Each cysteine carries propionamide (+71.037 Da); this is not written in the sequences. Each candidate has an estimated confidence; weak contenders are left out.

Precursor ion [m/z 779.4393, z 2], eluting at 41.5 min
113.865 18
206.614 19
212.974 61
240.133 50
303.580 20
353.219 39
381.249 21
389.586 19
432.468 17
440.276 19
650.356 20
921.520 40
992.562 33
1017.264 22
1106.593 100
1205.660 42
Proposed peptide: APALVNAAVTYSKPR (probable, 90%)
Calculated monoisotopic mass: 1556.8675 Da
Mass error: -2.2 ppm
Observed mass: 1556.864 Da
Peak assignments:
113.865 18 ?
206.614 19 ?
212.974 61 ?
240.133 50 b3
303.580 20 ?
353.219 39 b4
381.249 21 int PALV
389.586 19 ?
432.468 17 ?
440.276 19 ?
650.356 20 y5
921.520 40 y8
992.562 33 y9
1017.264 22 ?
1106.593 100 y10
1205.660 42 y11

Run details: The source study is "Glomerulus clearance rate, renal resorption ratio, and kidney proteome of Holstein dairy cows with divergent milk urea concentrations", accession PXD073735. This one is from Bos taurus. Sample conditions: strain: German Holstein; material: kidney cortex and medulla; medium: total mixed ration, 15% crude protein. Digest: trypsin. Instrument of acquisition: Q Exactive HF.